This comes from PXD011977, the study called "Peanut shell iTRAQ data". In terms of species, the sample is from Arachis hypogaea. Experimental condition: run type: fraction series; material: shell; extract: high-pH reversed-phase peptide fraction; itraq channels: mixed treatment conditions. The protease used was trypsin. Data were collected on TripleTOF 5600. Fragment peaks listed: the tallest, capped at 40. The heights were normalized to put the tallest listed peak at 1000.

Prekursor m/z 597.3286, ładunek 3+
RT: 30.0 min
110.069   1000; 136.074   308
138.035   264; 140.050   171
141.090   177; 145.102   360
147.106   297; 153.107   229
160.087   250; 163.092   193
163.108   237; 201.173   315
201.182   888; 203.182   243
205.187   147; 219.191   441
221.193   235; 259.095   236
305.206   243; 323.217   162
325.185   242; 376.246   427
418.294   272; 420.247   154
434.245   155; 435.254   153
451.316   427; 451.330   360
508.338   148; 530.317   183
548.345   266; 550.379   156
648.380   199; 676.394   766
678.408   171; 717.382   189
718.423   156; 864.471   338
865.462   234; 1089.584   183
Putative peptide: [+304.2054]-ATAQHLFEVINSR (0.90)
Elemental formula: C72[13C]7H128N23[15N]O23 | Calculated mass: 1788.9789 Da | Explained intensity: 27% | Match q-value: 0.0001 | Precursor neutral mass: 1788.964 Da
Peak labels:
y6	717.382
y7	864.471
b1	376.246
b3	548.345
b4	676.394
b3-H2O	530.317
immonium H	110.069